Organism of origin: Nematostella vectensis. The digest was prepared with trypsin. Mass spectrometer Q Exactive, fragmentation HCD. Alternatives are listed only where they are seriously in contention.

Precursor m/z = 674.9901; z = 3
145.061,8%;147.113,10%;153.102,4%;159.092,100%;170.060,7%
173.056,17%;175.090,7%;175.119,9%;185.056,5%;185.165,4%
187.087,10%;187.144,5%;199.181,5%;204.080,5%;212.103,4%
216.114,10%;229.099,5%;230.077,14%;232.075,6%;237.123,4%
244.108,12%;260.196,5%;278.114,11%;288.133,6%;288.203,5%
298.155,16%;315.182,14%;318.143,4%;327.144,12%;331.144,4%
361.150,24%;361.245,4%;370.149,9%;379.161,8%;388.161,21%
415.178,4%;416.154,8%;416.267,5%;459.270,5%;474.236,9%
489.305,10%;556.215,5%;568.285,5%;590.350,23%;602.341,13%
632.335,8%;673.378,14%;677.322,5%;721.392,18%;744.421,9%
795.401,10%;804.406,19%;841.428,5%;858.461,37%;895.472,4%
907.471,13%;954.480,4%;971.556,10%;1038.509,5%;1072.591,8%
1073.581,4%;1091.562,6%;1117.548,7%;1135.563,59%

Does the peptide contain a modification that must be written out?
Yes, it bears deamidation on N1.

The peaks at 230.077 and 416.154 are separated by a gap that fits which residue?
With a residue mass of 186.079, tryptophan (W) matches the gap of 186.077.

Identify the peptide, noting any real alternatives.
  N(deam)GGWGTWKPMWMTGATLK [0.98]

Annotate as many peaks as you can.
* 145.06 = a2
* 147.11 = y1
* 159.09 = imm W
* 173.06 = b2
* 216.11 = int. GW-28
* 229.10 = int. PM
* 230.08 = b3
* 244.11 = int. GW
* 260.20 = y2
* 288.13 = int. TW
* 315.18 = int. WK
* 361.25 = y3
* 388.16 = a4
* 415.18 = int. PMW
* 416.15 = b4
* 489.31 = y5
* 556.22 = b6-18
* 568.29 = y10^2
* 590.35 = y6
* 632.34 = y11^2
* 721.39 = y7
* 795.40 = y14-18^2
* 804.41 = y14^2
* 907.47 = y8
* 1038.51 = y9
* 1117.55 = y10-18
* 1135.56 = y10

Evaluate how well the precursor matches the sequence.
m/z calculated: 674.9903. Resulting error: -0.3 ppm.